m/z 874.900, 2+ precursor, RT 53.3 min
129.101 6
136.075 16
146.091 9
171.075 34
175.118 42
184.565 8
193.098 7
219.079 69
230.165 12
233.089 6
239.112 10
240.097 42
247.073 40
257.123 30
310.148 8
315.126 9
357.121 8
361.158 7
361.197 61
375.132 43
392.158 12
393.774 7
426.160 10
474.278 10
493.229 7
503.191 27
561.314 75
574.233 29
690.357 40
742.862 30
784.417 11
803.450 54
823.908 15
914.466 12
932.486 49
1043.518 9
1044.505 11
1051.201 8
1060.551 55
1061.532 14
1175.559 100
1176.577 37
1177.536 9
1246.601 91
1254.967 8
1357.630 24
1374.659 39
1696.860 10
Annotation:
* 1175.559 = y9
* 1246.601 = y10
* 561.314 = y4
* 219.079 = a2
* 361.197 = y2
* 1060.551 = y8
* 803.450 = y6
* 932.486 = y7
* 375.132 = b3
* 175.118 = y1
* 247.073 = b2
* 690.357 = y5
* 1374.659 = y11
* 257.123 = int(QQ)
* 742.862 = y12-H2O²⁺
* 574.233 = b5
* 503.191 = b4
* 1357.630 = y11-NH3
* 914.466 = y7-H2O
* 474.278 = y3
* 1043.518 = y8-NH3
* 315.126 = int(QAD)
* 357.121 = b3-H2O
Peptide: DMQQADQELESIWR
Match probability: 99%
Monoisotopic mass: 1747.7835 Da
Explained intensity: 75%
Bonds covered: 12 of 13
From protein: Citrate synthase (TGGT1_263130, S7WDG5)
Position in protein: 467-480
Residues whose order the peaks leave open: D1-M2

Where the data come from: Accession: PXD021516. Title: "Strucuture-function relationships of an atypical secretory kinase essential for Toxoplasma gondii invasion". This sample is of Toxoplasma gondii GT1 origin. The protein sample was treated with trypsin for digestion. The measurements were made on Q Exactive Plus.